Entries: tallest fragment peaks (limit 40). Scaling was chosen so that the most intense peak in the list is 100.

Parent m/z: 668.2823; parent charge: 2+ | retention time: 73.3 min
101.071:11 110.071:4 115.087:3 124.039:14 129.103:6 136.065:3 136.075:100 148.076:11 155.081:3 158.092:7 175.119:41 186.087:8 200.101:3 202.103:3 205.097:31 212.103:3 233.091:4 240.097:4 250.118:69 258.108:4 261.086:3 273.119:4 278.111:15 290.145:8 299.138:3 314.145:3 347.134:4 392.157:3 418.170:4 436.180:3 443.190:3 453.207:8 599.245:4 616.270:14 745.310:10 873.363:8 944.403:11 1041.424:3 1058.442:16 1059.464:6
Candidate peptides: {"[Carbamidomethyl]-GYNAQEYYDR": "likely, 70%", "anything else": "unlikely, 30%"}
Matched peaks: 101.071 [imm Q], 136.075 [imm Y], 158.092 [y1-NH3], 175.119 [y1], 186.087 [int(NA)], 200.101 [int(AQ)], 240.097 [int(QE-H2O)], 250.118 [a2], 258.108 [int(QE)], 273.119 [y2-NH3], 278.111 [b2], 290.145 [y2], 314.145 [int(NAQ)], 392.157 [b3], 436.180 [y3-NH3], 453.207 [y3], 599.245 [y4-NH3], 616.270 [y4], 745.310 [y5], 873.363 [y6], 944.403 [y7], 1041.424 [y8-NH3], 1058.442 [y8]

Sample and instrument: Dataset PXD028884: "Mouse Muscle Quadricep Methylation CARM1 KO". The sample comes from Mus musculus. The sample: material: quadriceps muscle; genotype: CARM1 muscle knockout; extract: monomethyl arginine immunoaffinity enrichment. The peptides come from proteins digested with trypsin. These are HCD spectra acquired on Q Exactive HF.